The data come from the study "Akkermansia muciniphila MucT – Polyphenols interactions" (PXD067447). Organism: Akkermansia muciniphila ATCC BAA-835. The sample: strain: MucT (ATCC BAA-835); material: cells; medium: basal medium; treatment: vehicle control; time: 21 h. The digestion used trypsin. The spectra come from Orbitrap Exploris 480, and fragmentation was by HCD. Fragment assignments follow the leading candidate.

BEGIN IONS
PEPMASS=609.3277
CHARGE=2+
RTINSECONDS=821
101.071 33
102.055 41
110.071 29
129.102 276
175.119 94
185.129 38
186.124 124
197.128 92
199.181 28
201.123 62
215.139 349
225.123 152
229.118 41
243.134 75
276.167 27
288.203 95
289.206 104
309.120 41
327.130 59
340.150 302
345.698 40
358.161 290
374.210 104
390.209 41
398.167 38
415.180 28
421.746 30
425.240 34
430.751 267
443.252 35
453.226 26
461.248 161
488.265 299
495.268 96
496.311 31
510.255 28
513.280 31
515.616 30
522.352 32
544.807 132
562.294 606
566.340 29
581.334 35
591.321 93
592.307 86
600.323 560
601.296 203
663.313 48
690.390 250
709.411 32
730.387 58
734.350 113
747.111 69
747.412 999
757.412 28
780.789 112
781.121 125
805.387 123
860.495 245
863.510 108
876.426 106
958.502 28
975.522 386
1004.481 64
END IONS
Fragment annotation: 175.119 y1 +R | 276.167 y2 +T | 390.209 y3 +N | 461.248 y4 +A | 562.294 y5 +T | 690.390 y6 +K | 345.698 y6++ | 747.412 y7 +G | 374.210 y7++ | 860.495 y8 +L | 430.751 y8++ | 975.522 y9 +D | 488.265 y9++ | 544.807 y10++ +L | 243.134 b2 +EL | 358.161 b3 +D | 757.412 b7 | 730.387 y7-NH3 | 421.746 y8-H2O++ | 958.502 y9-NH3 | 225.123 b2-H2O | 340.150 b3-H2O | 510.255 b5-H2O | 102.055 a1 | 215.139 a2 | 600.323 precursor-H2O++ | 186.124 int. GK | 201.123 int. LD-CO | 229.118 int. LD
Proposed peptides:
* ELDLGKTANTR, 0.99
Mods: none
Chemical formula: C50H88N16O19
Calculated monoisotopic mass: 1216.6412 Da
Error: -0.3 ppm
Explained intensity: 70%
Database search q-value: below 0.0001
Protein: Cysteine--tRNA ligase (cysS, B2UQX2)
Position in protein: 162-172
Species: Akkermansia muciniphila
Order taken from the database: none
Probably co-isolated: QSQAAAEEVMR, charge 2, m/z 610.29; its peaks: 663.313 y5 | 734.350 y6 | 805.387 y7 | 876.426 y8 | 1004.481 y9